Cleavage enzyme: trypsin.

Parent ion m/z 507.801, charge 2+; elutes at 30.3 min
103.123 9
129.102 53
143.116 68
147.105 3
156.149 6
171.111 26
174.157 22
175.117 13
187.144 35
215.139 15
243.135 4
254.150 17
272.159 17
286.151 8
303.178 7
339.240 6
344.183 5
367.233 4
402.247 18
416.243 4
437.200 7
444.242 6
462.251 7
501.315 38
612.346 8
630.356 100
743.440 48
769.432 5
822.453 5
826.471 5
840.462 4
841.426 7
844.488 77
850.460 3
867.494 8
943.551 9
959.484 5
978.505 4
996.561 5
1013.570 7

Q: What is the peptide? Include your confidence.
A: GITLEVVQR [0.99]

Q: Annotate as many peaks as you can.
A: 143.12 is a2 | 171.11 is b2 | 175.12 is y1 | 187.14 is int IT-CO | 215.14 is int IT | 243.14 is int LE | 254.15 is b3-H2O | 272.16 is b3 | 286.15 is y2-NH3 | 303.18 is y2 | 344.18 is int TLE | 367.23 is b4-H2O | 402.25 is y3 | 501.32 is y4 | 612.35 is y5-H2O | 630.36 is y5 | 743.44 is y6 | 826.47 is y7-H2O | 844.49 is y7

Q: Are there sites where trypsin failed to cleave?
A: No, none.